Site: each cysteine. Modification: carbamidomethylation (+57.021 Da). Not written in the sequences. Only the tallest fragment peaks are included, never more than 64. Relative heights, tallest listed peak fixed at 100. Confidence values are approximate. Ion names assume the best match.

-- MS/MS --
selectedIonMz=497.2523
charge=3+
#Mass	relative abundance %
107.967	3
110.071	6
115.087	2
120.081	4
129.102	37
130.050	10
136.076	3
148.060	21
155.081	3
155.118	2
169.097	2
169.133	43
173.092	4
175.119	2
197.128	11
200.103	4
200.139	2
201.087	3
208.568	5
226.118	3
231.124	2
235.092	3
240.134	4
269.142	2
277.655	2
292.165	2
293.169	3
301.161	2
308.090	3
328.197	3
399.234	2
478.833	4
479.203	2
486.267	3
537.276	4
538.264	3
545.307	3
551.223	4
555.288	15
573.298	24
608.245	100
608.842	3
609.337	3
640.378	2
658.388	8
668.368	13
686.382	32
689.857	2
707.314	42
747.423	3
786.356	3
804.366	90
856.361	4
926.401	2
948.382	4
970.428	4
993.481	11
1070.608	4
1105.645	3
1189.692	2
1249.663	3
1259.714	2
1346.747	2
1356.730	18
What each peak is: y1 (148.06), y2 (308.09), y4 (551.22), y5 (608.25), y6 (707.31), y7 (804.37), b2 (200.14), b3 (328.20), b4 (399.23), b5 (486.27), b6 (573.30), b7 (686.38), y1-H2O (130.05), y7-H2O (786.36), b6-H2O (555.29), b7-H2O (668.37), a6 (545.31), a7 (658.39), internal-PV-CO (169.13), internal-PV (197.13), internal-AQ (200.10), internal-GSR (301.16)
Proposed peptides: {"KAQASSIPVGSRCE": "99%"}
Cleavages seen: 11 of 13 | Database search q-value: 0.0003 | Protein: Tubulin-folding cofactor B (TBCB, Q99426) | Residues: 153-166 | Species: Homo sapiens | Observed mass: 1488.735 Da

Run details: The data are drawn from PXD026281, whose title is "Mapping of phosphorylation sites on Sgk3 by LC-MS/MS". Origin (species): Homo sapiens. Sample conditions: strain: HEK 293T cells (expression host); material: purified recombinant Sgk3 protein; extract: GluC digest. Digestion: Glu-C. MS used: Q Exactive. Multiply charged fragments may be listed at their singly charged m/z, since the data were charge-deconvoluted.